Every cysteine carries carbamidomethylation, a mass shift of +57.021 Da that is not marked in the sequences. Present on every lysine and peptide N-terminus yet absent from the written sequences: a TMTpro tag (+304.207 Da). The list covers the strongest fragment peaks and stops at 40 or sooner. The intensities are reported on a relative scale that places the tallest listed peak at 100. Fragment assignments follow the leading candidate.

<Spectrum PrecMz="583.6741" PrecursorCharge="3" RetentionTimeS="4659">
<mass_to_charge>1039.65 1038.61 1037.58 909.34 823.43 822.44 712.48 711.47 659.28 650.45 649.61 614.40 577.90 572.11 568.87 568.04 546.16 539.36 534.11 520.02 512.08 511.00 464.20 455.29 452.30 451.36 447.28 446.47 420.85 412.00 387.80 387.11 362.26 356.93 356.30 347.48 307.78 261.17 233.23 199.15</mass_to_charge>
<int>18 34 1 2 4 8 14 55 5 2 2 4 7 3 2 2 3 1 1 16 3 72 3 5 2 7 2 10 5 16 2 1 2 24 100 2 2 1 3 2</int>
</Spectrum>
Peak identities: 356.30 is y3²⁺; 412.00 is b4²⁺ or y4-H2O²⁺; 420.85 is y4²⁺; 446.47 is b5-H2O²⁺; 451.36 is y1; 452.30 is y1 13C; 464.20 is y5²⁺; 511.00 is b6-H2O²⁺; 520.02 is b6²⁺; 577.90 is precursor-H2O³⁺; 614.40 is y2; 711.47 is y3; 712.48 is y3 13C; 822.44 is b4; 1038.61 is b6; 1039.65 is b6 13C
Suggested sequence: ILQYSEPYK
Est. probability: 99%
Runners-up: n/a
Modifications: only the fixed ones
Formula: C70[13C]14H131N13[15N]4O22
Precursor mass error: -0.1 ppm
Share of listed intensity explained: 83%
Bond coverage: 5 of 8
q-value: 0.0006
Species: Homo sapiens
Residues whose order the peaks leave open: I1-Y4

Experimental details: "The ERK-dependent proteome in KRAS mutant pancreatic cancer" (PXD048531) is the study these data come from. The sample analysed here came from Homo sapiens. Sample conditions: material: cultured cells; health: pancreatic ductal adenocarcinoma (KRAS mutant); extract: total peptides (global proteome); multiplexed conditions: SCH772984 1 uM vs vehicle (DMSO), 1 h and 24 h; fraction: 15. The proteins underwent trypsin digestion. Spectra were recorded on Orbitrap Fusion Lumos using CID fragmentation. Fragment m/z values are accurate only to about 0.5.